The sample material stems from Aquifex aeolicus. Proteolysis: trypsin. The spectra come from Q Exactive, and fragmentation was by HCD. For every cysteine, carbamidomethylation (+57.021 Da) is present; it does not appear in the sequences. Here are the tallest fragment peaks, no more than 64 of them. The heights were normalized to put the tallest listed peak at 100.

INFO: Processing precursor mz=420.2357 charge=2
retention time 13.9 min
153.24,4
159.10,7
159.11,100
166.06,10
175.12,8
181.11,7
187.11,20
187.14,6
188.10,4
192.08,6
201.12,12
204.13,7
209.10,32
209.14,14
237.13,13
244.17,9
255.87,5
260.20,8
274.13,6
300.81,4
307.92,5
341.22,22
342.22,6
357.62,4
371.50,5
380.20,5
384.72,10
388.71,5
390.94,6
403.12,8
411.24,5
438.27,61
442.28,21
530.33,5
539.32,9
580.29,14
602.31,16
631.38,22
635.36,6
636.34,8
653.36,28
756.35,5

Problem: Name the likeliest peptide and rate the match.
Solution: SVNTPPPK - secure

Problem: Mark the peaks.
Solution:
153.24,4 unknown
159.10,7 unknown
159.11,100 a2
166.06,10 unknown
175.12,8 unknown
181.11,7 unknown
187.11,20 b2
187.14,6 unknown
188.10,4 unknown
192.08,6 unknown
201.12,12 unknown
204.13,7 unknown
209.10,32 unknown
209.14,14 unknown
237.13,13 unknown
244.17,9 y2
255.87,5 unknown
260.20,8 unknown
274.13,6 unknown
300.81,4 unknown
307.92,5 unknown
341.22,22 y3
342.22,6 unknown
357.62,4 unknown
371.50,5 unknown
380.20,5 unknown
384.72,10 unknown
388.71,5 unknown
390.94,6 unknown
403.12,8 unknown
411.24,5 unknown
438.27,61 y4
442.28,21 unknown
530.33,5 unknown
539.32,9 y5
580.29,14 unknown
602.31,16 unknown
631.38,22 unknown
635.36,6 y6-H2O
636.34,8 y6-NH3
653.36,28 y6
756.35,5 unknown

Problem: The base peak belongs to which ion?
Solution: That's a2 at m/z 159.11, in other words the first 2 residues (SV), charge 1+, minus CO.

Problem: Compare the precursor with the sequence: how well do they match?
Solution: The theoretical m/z is 420.2347, which gives an error of +2.4 ppm.